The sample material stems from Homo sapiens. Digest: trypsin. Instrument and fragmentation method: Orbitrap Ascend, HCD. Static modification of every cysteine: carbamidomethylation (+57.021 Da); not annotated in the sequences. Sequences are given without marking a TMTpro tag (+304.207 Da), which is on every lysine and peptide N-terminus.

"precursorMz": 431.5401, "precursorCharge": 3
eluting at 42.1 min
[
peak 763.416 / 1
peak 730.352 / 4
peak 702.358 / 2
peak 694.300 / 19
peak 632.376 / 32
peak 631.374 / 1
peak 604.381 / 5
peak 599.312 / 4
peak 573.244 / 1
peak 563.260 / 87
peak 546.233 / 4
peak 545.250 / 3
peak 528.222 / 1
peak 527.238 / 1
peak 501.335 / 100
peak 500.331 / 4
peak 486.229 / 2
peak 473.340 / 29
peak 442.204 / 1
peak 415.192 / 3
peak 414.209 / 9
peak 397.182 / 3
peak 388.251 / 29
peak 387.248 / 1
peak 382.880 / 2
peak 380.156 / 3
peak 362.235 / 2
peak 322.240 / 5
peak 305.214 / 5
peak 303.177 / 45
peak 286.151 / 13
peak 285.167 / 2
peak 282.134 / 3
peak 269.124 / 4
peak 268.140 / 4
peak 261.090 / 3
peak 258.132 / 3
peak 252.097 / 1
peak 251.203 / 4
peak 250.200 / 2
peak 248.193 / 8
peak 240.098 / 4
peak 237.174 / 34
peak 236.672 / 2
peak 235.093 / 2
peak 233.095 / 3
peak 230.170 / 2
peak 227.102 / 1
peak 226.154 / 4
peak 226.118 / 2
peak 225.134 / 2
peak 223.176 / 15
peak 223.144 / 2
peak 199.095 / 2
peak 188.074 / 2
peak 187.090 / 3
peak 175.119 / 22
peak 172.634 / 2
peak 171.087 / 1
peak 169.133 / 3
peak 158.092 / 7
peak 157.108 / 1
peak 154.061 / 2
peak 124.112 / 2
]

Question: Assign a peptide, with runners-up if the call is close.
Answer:
- T[+79.9663]LMMEQR (very high, 99%)

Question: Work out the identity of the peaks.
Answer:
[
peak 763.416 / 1 b4-98
peak 730.352 / 4 b3
peak 702.358 / 2 a3
peak 694.300 / 19 y5
peak 632.376 / 32 b3-98
peak 631.374 / 1 ?
peak 604.381 / 5 ?
peak 599.312 / 4 b2
peak 573.244 / 1 ?
peak 563.260 / 87 y4
peak 546.233 / 4 y4-17
peak 545.250 / 3 y4-18
peak 528.222 / 1 ?
peak 527.238 / 1 ?
peak 501.335 / 100 b2-98
peak 500.331 / 4 ?
peak 486.229 / 2 b1
peak 473.340 / 29 ?
peak 442.204 / 1 ?
peak 415.192 / 3 y3-17
peak 414.209 / 9 y3-18
peak 397.182 / 3 ?
peak 388.251 / 29 ?
peak 387.248 / 1 ?
peak 382.880 / 2 ?
peak 380.156 / 3 ?
peak 362.235 / 2 ?
peak 322.240 / 5 ?
peak 305.214 / 5 tag ion
peak 303.177 / 45 y2
peak 286.151 / 13 y2-17
peak 285.167 / 2 y2-18
peak 282.134 / 3 y4^2+
peak 269.124 / 4 ?
peak 268.140 / 4 ?
peak 261.090 / 3 int. ME
peak 258.132 / 3 ?
peak 252.097 / 1 ?
peak 251.203 / 4 ?
peak 250.200 / 2 ?
peak 248.193 / 8 ?
peak 240.098 / 4 ?
peak 237.174 / 34 ?
peak 236.672 / 2 ?
peak 235.093 / 2 ?
peak 233.095 / 3 int. ME-28
peak 230.170 / 2 ?
peak 227.102 / 1 ?
peak 226.154 / 4 ?
peak 226.118 / 2 ?
peak 225.134 / 2 ?
peak 223.176 / 15 ?
peak 223.144 / 2 ?
peak 199.095 / 2 ?
peak 188.074 / 2 ?
peak 187.090 / 3 ?
peak 175.119 / 22 y1
peak 172.634 / 2 ?
peak 171.087 / 1 ?
peak 169.133 / 3 ?
peak 158.092 / 7 y1-17
peak 157.108 / 1 y1-18
peak 154.061 / 2 ?
peak 124.112 / 2 ?
]

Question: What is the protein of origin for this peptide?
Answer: Solute carrier family 12 member 6 (SLC12A6, Q9UHW9), residues 991 to 997 (other genes whose proteins hold it: 2).

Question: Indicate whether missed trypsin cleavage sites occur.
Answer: Missed sites: 0.